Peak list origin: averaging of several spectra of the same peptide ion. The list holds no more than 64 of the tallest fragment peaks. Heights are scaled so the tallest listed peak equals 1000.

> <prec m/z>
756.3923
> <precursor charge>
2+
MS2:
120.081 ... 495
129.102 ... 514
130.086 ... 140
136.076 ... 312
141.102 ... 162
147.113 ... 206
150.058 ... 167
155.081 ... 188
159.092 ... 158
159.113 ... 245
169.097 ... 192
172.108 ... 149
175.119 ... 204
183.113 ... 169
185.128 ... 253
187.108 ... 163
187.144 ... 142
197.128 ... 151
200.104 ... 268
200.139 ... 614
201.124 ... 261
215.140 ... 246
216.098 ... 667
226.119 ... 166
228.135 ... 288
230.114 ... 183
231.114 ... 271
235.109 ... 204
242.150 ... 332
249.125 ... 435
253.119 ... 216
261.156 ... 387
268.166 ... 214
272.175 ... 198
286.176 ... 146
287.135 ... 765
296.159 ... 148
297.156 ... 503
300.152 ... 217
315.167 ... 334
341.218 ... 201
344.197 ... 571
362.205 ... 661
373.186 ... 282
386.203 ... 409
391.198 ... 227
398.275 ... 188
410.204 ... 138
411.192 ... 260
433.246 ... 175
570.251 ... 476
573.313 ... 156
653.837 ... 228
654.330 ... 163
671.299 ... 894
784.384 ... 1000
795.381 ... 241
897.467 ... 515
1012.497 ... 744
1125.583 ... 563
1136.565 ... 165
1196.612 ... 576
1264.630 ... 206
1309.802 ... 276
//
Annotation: 147.113 is y1 +K; 187.108 is b2 +VS; 315.167 is b3 +Q; 386.203 is b4 +A; 129.102 is y1-H2O; 130.086 is y1-NH3; 654.330 is y11-H2O++; 169.097 is b2-H2O; 297.156 is b3-H2O; 159.113 is a2; 136.076 is Y immonium
Possible sequences:
#1 VSQALDILTYTN(+45.99)K - 0.90
Mods: methylthio (MMTS) blocking on N12; Matched intensity: 16%; Protein match: Large ribosomal subunit protein uL22 (rplV, P61175); Position in protein: 29-41; Taxon: Escherichia coli

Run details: Origin (species): Escherichia coli. Precursor fragmentation: HCD.